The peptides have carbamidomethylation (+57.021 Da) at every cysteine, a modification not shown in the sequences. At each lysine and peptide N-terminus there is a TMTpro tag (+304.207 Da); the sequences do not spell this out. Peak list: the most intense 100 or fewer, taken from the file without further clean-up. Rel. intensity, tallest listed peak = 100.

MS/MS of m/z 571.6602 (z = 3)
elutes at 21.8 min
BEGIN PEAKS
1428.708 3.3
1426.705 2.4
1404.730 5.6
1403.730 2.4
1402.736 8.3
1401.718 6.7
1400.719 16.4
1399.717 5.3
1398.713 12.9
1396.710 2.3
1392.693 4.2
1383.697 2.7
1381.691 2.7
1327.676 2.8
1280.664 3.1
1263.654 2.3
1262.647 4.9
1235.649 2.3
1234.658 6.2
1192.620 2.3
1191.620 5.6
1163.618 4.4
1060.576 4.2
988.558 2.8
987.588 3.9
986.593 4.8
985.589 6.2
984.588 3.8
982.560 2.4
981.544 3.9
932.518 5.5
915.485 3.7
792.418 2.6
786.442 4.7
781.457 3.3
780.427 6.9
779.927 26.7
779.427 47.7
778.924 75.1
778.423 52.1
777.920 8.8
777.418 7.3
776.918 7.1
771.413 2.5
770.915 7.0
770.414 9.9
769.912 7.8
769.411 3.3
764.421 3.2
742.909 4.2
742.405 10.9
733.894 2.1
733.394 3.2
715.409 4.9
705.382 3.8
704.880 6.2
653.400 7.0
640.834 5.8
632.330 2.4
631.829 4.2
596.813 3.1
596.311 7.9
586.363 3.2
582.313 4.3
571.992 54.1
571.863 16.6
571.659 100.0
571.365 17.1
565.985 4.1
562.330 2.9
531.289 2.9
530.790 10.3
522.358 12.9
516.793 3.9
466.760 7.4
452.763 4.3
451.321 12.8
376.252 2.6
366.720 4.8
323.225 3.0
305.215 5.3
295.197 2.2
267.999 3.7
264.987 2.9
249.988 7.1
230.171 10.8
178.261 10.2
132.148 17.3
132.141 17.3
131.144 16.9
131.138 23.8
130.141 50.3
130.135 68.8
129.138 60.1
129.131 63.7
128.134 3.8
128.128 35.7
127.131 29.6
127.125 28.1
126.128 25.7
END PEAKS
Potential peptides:
  ARAEAEQMAK: confident, 99%
Chemical formula: C60[13C]14H127N17[15N]4O22S
Monoisotopic mass: 1711.9536 Da
Matched intensity: 60%
Cleavages seen: 6 of 9
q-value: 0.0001
Protein: Flotillin-1 (Flot1, O08917)
Taxon: Mus musculus
Assigned peaks:
571.659: p+++
130.135: reporter ion
129.131: reporter ion
129.138: reporter ion
571.992: p+++ M+1
130.141: reporter ion
128.128: reporter ion
127.131: reporter ion
127.125: reporter ion
126.128: reporter ion
131.138: reporter ion
132.141: reporter ion
132.148: reporter ion
131.144: reporter ion
522.358: y2
451.321: y1
530.790: b7++
596.311: b8++
466.760: b6++
653.400: y3
1234.658: a9
1191.620: b8
932.518: b6
305.215: cleaved tag
715.409: b4-NH3
1262.647: b9
366.720: b4++
786.442: b5-NH3
1163.618: y8-H2O
582.313: y8-H2O++
631.829: b9++
1060.576: b7
565.985: p-NH3+++
981.544: y6
128.134: reporter ion
915.485: b6-NH3
781.457: y4
586.363: b3-NH3
596.813: b8++ M+1
531.289: b7++ M+1
376.252: b1
632.330: b9++ M+1
1192.620: b8 M+1
1263.654: b9 M+1

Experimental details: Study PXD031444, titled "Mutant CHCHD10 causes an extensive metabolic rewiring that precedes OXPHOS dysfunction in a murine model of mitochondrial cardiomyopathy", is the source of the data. Species of origin: Mus musculus. The sample: material: heart. Enzymatic digestion was performed using trypsin. Recorded with HCD fragmentation (instrument: Orbitrap Fusion Lumos).